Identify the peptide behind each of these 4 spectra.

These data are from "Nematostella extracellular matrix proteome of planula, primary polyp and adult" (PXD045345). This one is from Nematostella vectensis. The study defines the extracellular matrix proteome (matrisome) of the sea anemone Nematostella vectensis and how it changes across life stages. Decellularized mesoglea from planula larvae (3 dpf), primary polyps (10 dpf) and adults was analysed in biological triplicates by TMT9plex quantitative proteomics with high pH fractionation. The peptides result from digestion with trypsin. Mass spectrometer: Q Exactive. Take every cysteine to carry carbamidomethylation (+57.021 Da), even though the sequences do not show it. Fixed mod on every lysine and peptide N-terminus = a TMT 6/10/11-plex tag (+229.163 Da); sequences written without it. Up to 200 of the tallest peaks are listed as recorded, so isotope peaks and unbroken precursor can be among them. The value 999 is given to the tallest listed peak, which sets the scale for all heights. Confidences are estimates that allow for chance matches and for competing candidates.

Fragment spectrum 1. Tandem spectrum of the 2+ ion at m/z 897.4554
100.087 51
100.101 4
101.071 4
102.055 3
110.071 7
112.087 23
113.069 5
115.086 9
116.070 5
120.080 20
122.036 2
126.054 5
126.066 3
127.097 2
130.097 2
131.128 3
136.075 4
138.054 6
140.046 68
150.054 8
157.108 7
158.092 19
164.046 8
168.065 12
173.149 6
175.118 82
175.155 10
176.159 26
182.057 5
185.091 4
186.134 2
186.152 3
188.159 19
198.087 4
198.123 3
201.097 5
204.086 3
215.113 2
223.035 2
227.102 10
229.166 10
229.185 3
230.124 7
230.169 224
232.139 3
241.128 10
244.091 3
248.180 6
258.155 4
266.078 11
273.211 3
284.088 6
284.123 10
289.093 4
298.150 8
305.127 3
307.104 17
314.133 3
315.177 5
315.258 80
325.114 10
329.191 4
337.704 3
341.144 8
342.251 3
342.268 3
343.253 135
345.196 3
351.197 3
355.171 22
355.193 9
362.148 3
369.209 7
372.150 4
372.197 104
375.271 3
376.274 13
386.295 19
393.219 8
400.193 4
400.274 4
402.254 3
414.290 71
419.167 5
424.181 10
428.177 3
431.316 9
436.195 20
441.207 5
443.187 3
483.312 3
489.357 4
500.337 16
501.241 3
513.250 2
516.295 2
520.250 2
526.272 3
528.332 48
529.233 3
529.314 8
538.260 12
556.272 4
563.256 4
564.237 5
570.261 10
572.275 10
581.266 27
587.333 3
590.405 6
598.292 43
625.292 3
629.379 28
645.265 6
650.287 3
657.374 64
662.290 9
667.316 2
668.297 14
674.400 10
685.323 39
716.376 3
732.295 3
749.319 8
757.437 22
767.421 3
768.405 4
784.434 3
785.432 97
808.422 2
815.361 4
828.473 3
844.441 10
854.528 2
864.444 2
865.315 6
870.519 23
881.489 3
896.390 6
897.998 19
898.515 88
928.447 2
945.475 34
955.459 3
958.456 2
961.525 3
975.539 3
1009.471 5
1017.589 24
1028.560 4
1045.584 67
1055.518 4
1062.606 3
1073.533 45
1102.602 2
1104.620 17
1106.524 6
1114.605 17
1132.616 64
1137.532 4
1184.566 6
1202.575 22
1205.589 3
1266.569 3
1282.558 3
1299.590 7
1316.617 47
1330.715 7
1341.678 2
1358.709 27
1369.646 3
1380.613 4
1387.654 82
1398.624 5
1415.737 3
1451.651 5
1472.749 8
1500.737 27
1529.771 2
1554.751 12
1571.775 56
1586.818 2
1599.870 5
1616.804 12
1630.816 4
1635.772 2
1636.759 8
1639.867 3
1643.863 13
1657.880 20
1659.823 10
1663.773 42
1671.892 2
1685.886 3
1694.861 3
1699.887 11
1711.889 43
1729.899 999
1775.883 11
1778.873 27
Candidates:
1. LANEQLFSPEGGM(ox)R [0.99]
PTMs: oxidation on M13
Theoretical neutral mass: 1792.8981 Da
Protein: VWFA domain-containing protein (NEMVEDRAFT_v1g197242, A7RHL3)
Measured neutral mass: 1792.896 Da
Annotated peaks:
101.071 → immonium Q
102.055 → immonium E
112.087 → immonium R-NH3
120.080 → immonium F
157.108 → y1-H2O
158.092 → y1-NH3
175.118 → y1
230.169 → cleaved tag
244.091 → int. EGG
258.155 → y2-CH4SO
284.123 → int. PEG
305.127 → y2-NH3
314.133 → int. SPE
315.177 → y3-CH4SO
315.258 → a1
341.144 → int. PEGG
343.253 → b1
362.148 → y3-NH3
372.150 → int. NEQ
372.197 → y4-CH4SO
386.295 → a2
414.290 → b2
419.167 → y4-NH3
436.195 → y4
443.187 → int. ANEQ
500.337 → a3
501.241 → y5-CH4SO
528.332 → b3
598.292 → y6-CH4SO
629.379 → a4
645.265 → y6-NH3
657.374 → b4
662.290 → y6
685.323 → y7-CH4SO
732.295 → y7-NH3
749.319 → y7
757.437 → a5
767.421 → b5-H2O
768.405 → b5-NH3
785.432 → b5
881.489 → b6-NH3
945.475 → y9-CH4SO
1009.471 → y9
1017.589 → a7
1028.560 → b7-NH3
1045.584 → b7
1073.533 → y10-CH4SO
1104.620 → a8
1114.605 → b8-H2O
1132.616 → b8
1137.532 → y10
1202.575 → y11-CH4SO
1266.569 → y11
1316.617 → y12-CH4SO
1330.715 → a10
1341.678 → b10-NH3
1358.709 → b10
1380.613 → y12
1387.654 → y13-CH4SO
1415.737 → b11
1451.651 → y13
1472.749 → b12

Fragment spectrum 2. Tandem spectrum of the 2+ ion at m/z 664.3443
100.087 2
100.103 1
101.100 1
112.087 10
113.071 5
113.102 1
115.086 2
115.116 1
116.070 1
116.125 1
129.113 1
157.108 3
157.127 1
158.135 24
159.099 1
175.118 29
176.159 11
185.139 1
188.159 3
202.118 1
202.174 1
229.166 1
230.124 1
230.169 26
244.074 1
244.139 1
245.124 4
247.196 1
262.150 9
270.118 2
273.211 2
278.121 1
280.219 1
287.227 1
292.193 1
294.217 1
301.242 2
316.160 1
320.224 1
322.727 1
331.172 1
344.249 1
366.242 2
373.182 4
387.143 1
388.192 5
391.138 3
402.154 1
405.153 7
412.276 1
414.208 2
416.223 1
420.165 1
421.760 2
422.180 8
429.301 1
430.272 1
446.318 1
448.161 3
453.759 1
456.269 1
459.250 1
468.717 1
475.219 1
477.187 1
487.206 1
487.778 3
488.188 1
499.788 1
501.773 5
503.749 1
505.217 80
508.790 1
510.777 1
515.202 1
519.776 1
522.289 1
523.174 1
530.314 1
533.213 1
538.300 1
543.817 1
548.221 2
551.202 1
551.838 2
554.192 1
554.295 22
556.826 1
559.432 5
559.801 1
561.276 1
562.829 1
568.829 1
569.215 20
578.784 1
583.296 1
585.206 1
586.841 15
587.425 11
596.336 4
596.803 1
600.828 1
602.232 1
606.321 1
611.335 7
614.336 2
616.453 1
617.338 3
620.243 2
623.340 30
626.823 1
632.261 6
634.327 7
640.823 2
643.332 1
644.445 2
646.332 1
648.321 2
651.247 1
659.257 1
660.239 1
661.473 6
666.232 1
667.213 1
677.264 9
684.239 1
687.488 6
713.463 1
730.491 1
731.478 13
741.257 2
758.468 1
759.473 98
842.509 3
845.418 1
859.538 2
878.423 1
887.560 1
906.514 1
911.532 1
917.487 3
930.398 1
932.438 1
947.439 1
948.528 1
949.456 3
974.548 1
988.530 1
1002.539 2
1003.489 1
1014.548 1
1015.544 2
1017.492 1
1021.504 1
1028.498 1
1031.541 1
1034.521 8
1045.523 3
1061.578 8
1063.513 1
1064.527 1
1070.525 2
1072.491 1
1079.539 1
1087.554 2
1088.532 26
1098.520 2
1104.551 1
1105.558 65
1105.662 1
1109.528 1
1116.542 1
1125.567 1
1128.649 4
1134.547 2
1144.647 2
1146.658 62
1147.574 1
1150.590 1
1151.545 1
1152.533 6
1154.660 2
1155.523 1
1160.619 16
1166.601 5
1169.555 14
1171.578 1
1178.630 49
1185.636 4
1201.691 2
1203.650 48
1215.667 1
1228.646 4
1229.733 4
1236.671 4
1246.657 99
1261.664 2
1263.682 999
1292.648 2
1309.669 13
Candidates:
1. KGDM(ox)CSR [0.90]
PTMs: oxidation on M4
Theoretical neutral mass: 1326.6790 Da
Protein: WAP domain-containing protein (NEMVEDRAFT_v1g113727, A7SCV5)
Measured neutral mass: 1326.674 Da
Annotated peaks:
112.087 → immonium R-NH3
129.113 → immonium R
157.108 → y1-H2O
175.118 → y1
230.169 → cleaved tag
244.139 → y2-H2O
245.124 → y2-NH3
262.150 → y2
405.153 → y3-NH3
422.180 → y3
453.759 → b4 2+
505.217 → y4-CH4SO
551.202 → y4-H2O
559.432 → a1
569.215 → y4
587.425 → b1
616.453 → a2
620.243 → y5-CH4SO
644.445 → b2
666.232 → y5-H2O
667.213 → y5-NH3
677.264 → y6-CH4SO
684.239 → y5
731.478 → a3
741.257 → y6
759.473 → b3
842.509 → b4-CH4SO
906.514 → b4
1002.539 → b5-CH4SO

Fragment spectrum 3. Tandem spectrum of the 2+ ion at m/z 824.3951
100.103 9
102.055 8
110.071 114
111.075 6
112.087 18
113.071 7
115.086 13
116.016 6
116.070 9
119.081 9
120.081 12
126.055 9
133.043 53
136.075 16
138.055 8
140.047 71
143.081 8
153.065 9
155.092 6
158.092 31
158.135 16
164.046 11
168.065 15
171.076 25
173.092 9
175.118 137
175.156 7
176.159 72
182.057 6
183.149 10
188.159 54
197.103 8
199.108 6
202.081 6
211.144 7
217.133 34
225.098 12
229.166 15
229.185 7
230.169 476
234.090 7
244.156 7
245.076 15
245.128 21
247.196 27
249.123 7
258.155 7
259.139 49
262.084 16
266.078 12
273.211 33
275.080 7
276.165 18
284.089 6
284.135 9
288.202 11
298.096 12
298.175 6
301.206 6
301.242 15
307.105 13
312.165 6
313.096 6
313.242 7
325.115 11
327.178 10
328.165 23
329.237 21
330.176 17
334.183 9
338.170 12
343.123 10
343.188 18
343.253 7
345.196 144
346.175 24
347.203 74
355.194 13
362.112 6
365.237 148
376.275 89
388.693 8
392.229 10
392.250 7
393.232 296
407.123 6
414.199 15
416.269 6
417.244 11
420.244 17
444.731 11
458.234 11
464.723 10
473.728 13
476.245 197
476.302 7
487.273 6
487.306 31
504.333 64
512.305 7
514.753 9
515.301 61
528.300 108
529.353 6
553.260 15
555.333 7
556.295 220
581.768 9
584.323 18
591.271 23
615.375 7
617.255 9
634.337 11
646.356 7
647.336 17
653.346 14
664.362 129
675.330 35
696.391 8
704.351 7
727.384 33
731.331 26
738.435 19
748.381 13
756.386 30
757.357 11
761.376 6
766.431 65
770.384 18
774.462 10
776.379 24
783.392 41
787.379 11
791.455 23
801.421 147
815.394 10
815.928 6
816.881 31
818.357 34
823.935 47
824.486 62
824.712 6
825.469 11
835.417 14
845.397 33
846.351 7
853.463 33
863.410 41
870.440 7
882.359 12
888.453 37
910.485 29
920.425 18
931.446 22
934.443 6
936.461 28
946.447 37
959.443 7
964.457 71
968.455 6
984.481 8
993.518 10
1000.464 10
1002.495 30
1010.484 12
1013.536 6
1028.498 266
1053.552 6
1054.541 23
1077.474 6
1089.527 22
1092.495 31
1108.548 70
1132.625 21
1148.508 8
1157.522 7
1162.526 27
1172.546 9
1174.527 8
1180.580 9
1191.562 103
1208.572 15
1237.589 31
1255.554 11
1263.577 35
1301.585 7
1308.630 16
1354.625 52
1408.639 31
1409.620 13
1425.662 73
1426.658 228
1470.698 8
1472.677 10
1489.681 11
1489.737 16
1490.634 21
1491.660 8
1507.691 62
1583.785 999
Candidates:
1. YYPLSGM(ox)DEATR [0.99]
PTMs: oxidation on M7
Theoretical neutral mass: 1646.7813 Da
Measured neutral mass: 1646.776 Da
Annotated peaks:
102.055 → immonium E
112.087 → immonium R-NH3
136.075 → immonium Y
158.092 → y1-NH3
175.118 → y1
230.169 → cleaved tag
258.155 → y2-H2O
259.139 → y2-NH3
276.165 → y2
298.175 → int. PLS
330.176 → y3-NH3
347.203 → y3
355.194 → int. PLSG
365.237 → a1
393.232 → b1
407.123 → int. SGM(ox)D
458.234 → y4-H2O
476.245 → y4
528.300 → a2
556.295 → b2
591.271 → y5
617.255 → int. PLSGM(ox)D
653.346 → b3
731.331 → y7-CH4SO
738.435 → a4
766.431 → b4
815.394 → p-H2O 2+
818.357 → y8-CH4SO
825.469 → a5
853.463 → b5
882.359 → y8
910.485 → b6
931.446 → y9-CH4SO
993.518 → b7-CH4SO
1028.498 → y10-CH4SO
1092.495 → y10
1108.548 → b8-CH4SO
1172.546 → b8
1191.562 → y11-CH4SO
1237.589 → b9-CH4SO
1255.554 → y11
1301.585 → b9
1308.630 → b10-CH4SO
1354.625 → b10-H2O

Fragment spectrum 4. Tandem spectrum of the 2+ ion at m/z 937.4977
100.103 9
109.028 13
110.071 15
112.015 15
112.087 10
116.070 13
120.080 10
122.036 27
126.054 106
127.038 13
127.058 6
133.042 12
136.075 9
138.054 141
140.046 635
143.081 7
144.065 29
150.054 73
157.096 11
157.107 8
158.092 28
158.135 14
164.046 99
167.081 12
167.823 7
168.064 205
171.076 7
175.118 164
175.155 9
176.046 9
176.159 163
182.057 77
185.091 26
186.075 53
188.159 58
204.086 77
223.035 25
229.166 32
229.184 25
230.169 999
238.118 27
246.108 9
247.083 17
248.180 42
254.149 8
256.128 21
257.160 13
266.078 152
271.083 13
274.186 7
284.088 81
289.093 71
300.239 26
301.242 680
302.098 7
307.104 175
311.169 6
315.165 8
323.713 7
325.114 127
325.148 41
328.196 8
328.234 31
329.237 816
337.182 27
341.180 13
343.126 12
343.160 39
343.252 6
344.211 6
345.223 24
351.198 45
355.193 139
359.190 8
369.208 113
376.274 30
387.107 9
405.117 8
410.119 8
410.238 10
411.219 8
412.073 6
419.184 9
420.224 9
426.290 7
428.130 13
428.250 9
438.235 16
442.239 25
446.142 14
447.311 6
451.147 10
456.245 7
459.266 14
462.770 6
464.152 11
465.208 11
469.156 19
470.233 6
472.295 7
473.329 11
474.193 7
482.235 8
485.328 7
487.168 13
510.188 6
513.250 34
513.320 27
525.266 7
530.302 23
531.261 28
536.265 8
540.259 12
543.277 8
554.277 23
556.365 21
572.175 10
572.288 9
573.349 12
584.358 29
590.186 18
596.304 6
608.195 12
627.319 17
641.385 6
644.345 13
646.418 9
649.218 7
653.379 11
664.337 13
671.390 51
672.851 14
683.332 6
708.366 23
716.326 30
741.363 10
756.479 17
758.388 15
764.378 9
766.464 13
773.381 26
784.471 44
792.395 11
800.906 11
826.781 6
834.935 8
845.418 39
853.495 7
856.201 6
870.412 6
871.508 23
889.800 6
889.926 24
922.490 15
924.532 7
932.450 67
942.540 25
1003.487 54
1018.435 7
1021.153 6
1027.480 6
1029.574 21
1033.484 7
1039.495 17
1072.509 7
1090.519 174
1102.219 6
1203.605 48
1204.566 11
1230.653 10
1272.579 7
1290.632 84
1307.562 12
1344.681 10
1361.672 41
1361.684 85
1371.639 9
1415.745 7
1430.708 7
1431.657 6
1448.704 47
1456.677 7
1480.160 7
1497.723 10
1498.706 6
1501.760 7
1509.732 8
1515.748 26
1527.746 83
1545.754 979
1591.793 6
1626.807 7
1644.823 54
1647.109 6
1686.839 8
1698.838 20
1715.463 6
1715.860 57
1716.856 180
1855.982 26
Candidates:
1. VPSASISASSNNANAVR [0.99]
PTMs: only the fixed ones
Theoretical neutral mass: 1872.9856 Da
Measured neutral mass: 1872.981 Da
Annotated peaks:
112.087 → immonium R-NH3
157.096 → int. PS-CO
157.107 → y1-H2O
158.092 → y1-NH3
167.081 → int. PS-H2O
175.118 → y1
185.091 → int. PS
230.169 → cleaved tag
238.118 → int. PSA-H2O
246.108 → int. SAS
256.128 → int. PSA
257.160 → y2-NH3
274.186 → y2
301.242 → a1
328.196 → y3-NH3
329.237 → b1
343.160 → int. PSAS
345.223 → y3
359.190 → int. SASI
426.290 → b2
442.239 → y4-NH3
456.245 → int. PSASI
459.266 → y4
485.328 → a3
513.320 → b3
530.302 → y5
543.277 → int. PSASIS
556.365 → a4
584.358 → b4
627.319 → y6-NH3
644.345 → y6
653.379 → b5-H2O
671.390 → b5
741.363 → y7-NH3
756.479 → a6
758.388 → y7
764.378 → y16-H2O 2+
766.464 → b6-H2O
773.381 → y16 2+
784.471 → b6
845.418 → y8
853.495 → b7-H2O
871.508 → b7
924.532 → b8-H2O
932.450 → y9
942.540 → b8
1003.487 → y10
1029.574 → b9
1072.509 → y11-H2O
1090.519 → y11
1203.605 → y12
1230.653 → b11
1290.632 → y13
1344.681 → b12
1361.672 → y14
1448.704 → y15
1527.746 → y16-H2O
1545.754 → y16